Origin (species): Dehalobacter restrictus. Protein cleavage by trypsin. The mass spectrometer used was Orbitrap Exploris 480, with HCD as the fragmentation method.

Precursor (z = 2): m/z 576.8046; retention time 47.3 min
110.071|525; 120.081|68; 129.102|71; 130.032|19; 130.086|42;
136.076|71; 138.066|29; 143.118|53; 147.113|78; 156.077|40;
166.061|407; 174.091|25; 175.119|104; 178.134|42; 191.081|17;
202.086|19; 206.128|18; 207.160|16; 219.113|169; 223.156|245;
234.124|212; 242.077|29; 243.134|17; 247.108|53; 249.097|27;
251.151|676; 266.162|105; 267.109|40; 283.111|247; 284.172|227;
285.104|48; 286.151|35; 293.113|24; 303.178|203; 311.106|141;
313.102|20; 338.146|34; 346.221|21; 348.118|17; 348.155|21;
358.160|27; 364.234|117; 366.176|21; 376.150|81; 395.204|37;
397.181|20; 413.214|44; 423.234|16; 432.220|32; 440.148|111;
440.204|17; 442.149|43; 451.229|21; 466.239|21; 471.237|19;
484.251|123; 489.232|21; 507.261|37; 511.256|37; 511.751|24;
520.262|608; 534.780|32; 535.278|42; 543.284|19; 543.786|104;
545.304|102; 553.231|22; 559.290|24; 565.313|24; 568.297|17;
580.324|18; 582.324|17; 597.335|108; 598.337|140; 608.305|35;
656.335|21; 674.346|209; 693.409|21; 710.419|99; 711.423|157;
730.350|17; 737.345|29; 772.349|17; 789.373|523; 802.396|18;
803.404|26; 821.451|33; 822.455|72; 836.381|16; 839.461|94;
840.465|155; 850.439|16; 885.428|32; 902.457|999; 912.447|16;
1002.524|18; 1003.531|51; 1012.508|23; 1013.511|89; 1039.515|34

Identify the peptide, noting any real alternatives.
IHLDEIEQR
Chance of being right: 99%

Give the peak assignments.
{"imm(H)": 110.071, "y1": 175.119, "a2": 223.156, "int EI": 243.134, "b2": 251.151, "y2-NH3": 286.151, "y2": 303.178, "b3-H2O": 346.221, "int LDE": 358.160, "b3": 364.234, "int HLD": 366.176, "y3": 432.220, "y8-H2O^2": 511.256, "y8-NH3^2": 511.751, "y8^2": 520.262, "y4": 545.304, "b5": 608.305, "y5-H2O": 656.335, "y5": 674.346, "y6-NH3": 772.349, "y6": 789.373, "y7-NH3": 885.428, "y7": 902.457, "y8": 1039.515}

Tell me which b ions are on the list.
b2, b3 and b5.

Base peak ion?
m/z 902.457 corresponds to y7, i.e. the last 7 residues (LDEIEQR), charge 1+.

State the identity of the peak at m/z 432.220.
m/z 432.220 is y3: the last 3 residues (EQR), charge 1+.